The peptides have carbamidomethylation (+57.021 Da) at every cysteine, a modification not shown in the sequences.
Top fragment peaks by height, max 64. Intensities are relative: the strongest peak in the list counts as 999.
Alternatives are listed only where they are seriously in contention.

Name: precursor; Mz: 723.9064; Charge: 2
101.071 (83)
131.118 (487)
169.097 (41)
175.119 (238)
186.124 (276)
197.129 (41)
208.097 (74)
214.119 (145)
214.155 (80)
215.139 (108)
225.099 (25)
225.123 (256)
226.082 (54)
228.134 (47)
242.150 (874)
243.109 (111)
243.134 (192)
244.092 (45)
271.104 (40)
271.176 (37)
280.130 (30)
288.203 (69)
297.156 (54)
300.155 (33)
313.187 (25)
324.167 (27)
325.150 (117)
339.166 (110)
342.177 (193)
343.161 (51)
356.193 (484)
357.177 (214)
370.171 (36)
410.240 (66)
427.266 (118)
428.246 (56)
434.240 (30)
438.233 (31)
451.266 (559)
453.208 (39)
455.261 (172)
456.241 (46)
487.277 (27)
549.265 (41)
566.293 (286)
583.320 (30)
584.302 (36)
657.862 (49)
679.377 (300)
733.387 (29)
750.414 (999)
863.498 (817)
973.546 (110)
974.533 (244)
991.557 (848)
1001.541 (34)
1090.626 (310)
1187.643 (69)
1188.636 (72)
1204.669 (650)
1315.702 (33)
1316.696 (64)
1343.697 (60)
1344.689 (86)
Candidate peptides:
  LQNVQIALDYLR picked at isotope +1 [90%]
Formula: C65H108N18O19
Monoisotopic mass: 1444.8038 Da
Bond coverage: 10 of 11
Organism: Homo sapiens
Neutral mass: 1445.798 Da (M+1 peak)
Fragment annotation:
| m/z | ion |
|---|---|
| 101.071 | imm Q |
| 175.119 | y1 |
| 186.124 | internal NV-CO |
| 214.119 | internal NV |
| 214.155 | a2 |
| 225.123 | b2-NH3 |
| 228.134 | internal VQ |
| 242.150 | b2 |
| 243.109 | internal QN |
| 271.176 | y2-NH3 |
| 288.203 | y2 |
| 300.155 | internal ALD |
| 313.187 | internal QIA |
| 339.166 | b3-NH3 |
| 342.177 | internal QNV |
| 356.193 | b3 |
| 427.266 | a4 |
| 434.240 | y3-NH3 |
| 438.233 | b4-NH3 |
| 451.266 | y3 |
| 455.261 | b4 |
| 487.277 | y8-H2O++ |
| 549.265 | y4-NH3 |
| 566.293 | y4 |
| 583.320 | b5 |
| 657.862 | y11-H2O++ |
| 679.377 | y5 |
| 733.387 | y6-NH3 |
| 750.414 | y6 |
| 863.498 | y7 |
| 973.546 | y8-H2O |
| 974.533 | y8-NH3 |
| 991.557 | y8 |
| 1090.626 | y9 |
| 1187.643 | y10-NH3 |
| 1188.636 | y10-NH3 13C |
| 1204.669 | y10 |
| 1315.702 | y11-NH3 |
| 1316.696 | y11-NH3 13C |

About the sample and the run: Organism(s): Homo sapiens. Recorded for this sample: material: protein complex of calmodulin and plectin actin-binding domain; treatment: cross-linking with DSS (disuccinimidyl suberate); method: LC-MS/MS, Q Exactive. Proteolysis was carried out with trypsin. Fragmentation: HCD.